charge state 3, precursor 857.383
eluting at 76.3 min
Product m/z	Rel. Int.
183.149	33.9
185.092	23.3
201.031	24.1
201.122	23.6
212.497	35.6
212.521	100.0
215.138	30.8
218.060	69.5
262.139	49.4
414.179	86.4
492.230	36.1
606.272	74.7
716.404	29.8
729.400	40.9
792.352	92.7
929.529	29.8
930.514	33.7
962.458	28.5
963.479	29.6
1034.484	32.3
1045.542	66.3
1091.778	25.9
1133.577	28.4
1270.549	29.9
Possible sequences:
1. GC[+57.0215]ITIIGGGDTATC[+57.0215]C[+57.0215]AK[+42.0106]WNTEDK | probable
Modifications: carbamidomethylation on C2, carbamidomethylation on C14, carbamidomethylation on C15 and acetylation on K17 | Elemental formula: C105H168N30O39S3 | Source protein: Phosphoglycerate kinase 1 (Pgk1, P09411) | Residues: 366-388 | Protein's organism: Mus musculus | Residues the ladder does not order: G1-C2, I3-A16, T20-E21, D22-K23
Peak annotations: y2+ (262.139), y4+ (492.230), y5+ (606.272), y6+ (792.352), y7+ (962.458), b2+ (218.060), b4-H2O+ (414.179), internal-IT (215.138)

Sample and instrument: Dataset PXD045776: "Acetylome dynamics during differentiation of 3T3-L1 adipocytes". This one is from Mus musculus. The sample: strain: 3T3-L1; material: differentiating adipocyte cells; extract: acetyl-lysine peptide immunoaffinity enrichment. Enzymatic digestion was performed using trypsin. Spectra from Q Exactive HF.